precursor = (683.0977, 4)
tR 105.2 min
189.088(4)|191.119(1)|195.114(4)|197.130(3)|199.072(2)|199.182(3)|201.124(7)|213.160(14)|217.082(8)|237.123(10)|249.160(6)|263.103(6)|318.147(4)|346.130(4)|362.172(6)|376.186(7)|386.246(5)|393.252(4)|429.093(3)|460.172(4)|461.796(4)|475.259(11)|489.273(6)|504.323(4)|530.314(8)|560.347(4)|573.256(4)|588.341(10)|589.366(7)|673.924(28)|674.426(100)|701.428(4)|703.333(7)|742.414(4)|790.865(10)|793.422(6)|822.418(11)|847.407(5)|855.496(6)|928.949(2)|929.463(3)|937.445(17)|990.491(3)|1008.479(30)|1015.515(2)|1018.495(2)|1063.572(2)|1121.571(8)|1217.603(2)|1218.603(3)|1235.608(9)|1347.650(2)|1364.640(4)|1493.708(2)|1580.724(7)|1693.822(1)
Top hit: IVFDILATYLSEENLADYEHFVK [very strong, 99%]
Modified residues: none
Theoretical neutral mass: 2728.3636 Da
Precursor error: -0.7 ppm
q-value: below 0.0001
Peak identities: y(3)++ at 197.13, b(2) at 213.16, int VFD at 362.17, int FDI at 376.19, y(3) at 393.25, int SEEN at 460.17, b(4) at 475.26, int FDIL at 489.27, y(4) at 530.31, a(5) at 560.35, b(5) at 588.34, b(6) at 701.43, y(13)++ at 790.87, y(6) at 822.42, y(14)++ at 847.41, b(8)-H2O at 855.50, y(15)++ at 928.95, y(7) at 937.45, y(8) at 1008.48, y(9) at 1121.57, y(10)-H2O at 1217.60, y(10)-NH3 at 1218.60, y(10) at 1235.61, y(11) at 1364.64, y(12) at 1493.71, y(13) at 1580.72, y(14) at 1693.82

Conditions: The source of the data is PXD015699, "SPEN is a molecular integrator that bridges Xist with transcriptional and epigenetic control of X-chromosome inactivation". Species of origin: Mus musculus. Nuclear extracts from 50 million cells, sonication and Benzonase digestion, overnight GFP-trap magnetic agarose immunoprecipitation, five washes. The protease here was trypsin. Fragmentation by HCD; spectra measured on Q Exactive HF-X.